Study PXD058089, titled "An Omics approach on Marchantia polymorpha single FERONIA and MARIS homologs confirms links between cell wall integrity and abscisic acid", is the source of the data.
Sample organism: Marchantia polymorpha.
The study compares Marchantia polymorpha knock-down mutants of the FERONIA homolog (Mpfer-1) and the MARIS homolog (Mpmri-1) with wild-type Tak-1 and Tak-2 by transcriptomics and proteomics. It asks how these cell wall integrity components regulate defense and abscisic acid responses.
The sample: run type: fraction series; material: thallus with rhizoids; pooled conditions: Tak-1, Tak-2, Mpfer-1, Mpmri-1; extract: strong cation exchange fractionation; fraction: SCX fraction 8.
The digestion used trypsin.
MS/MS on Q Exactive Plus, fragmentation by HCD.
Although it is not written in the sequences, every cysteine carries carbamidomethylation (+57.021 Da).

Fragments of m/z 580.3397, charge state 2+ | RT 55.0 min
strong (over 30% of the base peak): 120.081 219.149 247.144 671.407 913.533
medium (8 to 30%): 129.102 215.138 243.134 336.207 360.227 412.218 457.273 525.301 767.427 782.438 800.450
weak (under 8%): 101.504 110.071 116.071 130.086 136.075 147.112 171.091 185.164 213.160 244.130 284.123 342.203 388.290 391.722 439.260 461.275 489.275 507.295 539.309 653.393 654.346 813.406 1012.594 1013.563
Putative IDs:
  FVLEPADKIK	very strong, 99%
PTMs: none; Formula: C55H90N12O15; Monoisotopic mass: 1158.6649 Da; Explained intensity: 93%; Bond coverage: 6 of 9; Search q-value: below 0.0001; Order taken from the database: P5-D7, K8-I9
Assignments:
219.149 → a2
671.407 → y6
247.144 → b2
913.533 → y8
120.081 → imm. F
800.450 → y7
243.134 → int(LE)
412.218 → int(PADK)
336.207 → y6++
360.227 → b3
215.138 → int(LE-CO)
782.438 → y7-H2O
129.102 → y1-H2O
525.301 → int(PADKI)
457.273 → y8++
388.290 → y3
147.112 → y1
284.123 → int(PAD)
489.275 → b4
130.086 → y1-NH3
213.160 → int(VL)
1012.594 → y9
244.130 → int(DK)
653.393 → y6-H2O
391.722 → y7-H2O++
185.164 → int(VL-CO)
1013.563 → b9
461.275 → a4
342.203 → int(VLE)